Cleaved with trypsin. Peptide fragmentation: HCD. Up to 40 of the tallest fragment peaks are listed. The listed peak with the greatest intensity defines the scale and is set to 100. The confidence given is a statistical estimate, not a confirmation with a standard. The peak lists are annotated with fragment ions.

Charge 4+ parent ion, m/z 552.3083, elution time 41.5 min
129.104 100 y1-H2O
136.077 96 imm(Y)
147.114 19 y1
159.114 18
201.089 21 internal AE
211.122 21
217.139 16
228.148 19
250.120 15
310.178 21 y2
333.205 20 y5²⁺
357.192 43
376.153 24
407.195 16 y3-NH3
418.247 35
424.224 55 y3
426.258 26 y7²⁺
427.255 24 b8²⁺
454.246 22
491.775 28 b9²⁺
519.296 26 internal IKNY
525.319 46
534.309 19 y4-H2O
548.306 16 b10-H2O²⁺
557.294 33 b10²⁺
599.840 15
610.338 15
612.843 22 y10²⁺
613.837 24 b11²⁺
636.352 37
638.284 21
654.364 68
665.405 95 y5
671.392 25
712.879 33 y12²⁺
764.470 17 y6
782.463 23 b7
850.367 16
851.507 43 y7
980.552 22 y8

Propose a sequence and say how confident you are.
  VKEPVTKAEMLESVIKNYK (confidence 90%)

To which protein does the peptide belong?
Melanoma-associated antigen 9 (MAGEA9, P43362), residues 125 to 143.

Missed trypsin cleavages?
3 missed, following K2, K7 and K16.